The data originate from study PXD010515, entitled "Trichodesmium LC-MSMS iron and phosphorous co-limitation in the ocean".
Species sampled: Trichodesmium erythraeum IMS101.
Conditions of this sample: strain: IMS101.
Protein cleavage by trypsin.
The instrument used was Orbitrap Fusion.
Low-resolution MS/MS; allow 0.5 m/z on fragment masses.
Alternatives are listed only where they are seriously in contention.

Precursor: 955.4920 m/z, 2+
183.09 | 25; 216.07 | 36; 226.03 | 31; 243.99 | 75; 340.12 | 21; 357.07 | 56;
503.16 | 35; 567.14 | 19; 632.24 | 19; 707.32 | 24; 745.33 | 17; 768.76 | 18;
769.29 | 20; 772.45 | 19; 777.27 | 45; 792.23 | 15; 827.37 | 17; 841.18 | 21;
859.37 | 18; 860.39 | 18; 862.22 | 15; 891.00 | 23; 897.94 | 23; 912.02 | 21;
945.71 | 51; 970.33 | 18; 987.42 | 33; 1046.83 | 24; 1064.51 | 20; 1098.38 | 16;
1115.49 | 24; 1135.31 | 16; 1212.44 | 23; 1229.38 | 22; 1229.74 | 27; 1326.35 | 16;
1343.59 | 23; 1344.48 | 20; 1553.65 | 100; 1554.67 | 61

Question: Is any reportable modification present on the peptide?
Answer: No, none to report.

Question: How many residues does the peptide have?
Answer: The peptide is 16 residues long.

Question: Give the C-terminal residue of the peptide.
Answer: Arginine (R)

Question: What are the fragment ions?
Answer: 503.16 -> y4, 632.24 -> y5 +E, 745.33 -> y6 +L, 859.37 -> y7 +N, 987.42 -> y8 +Q, 1115.49 -> y9 +Q, 1229.38 -> y10 +N, 1343.59 -> y11 +N, 1553.65 -> y13 +PL, 243.99 -> b2 +NE, 357.07 -> b3 +I, 567.14 -> b5 +PL, 970.33 -> y8-NH3, 1098.38 -> y9-NH3, 1212.44 -> y10-NH3, 226.03 -> b2-H2O, 340.12 -> b3-NH3, 216.07 -> a2, 777.27 -> b7-H2O or y13++, 1344.48 -> y11 iso1, 1554.67 -> y13 iso1

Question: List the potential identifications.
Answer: NEIPLNNQQNLENTIR (firm, 99%)

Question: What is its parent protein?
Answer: Aldo/keto reductase (Tery_4535, Q10W59), residues 34 to 49.

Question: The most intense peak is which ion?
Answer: m/z 1553.65 is assigned as y13, that is, the last 13 residues (PLNNQQNLENTIR), charge 1+.

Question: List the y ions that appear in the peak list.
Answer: y4, y5, y6, y7, y8, y9, y10, y11 and y13.

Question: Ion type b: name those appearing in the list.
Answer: b2, b3 and b5.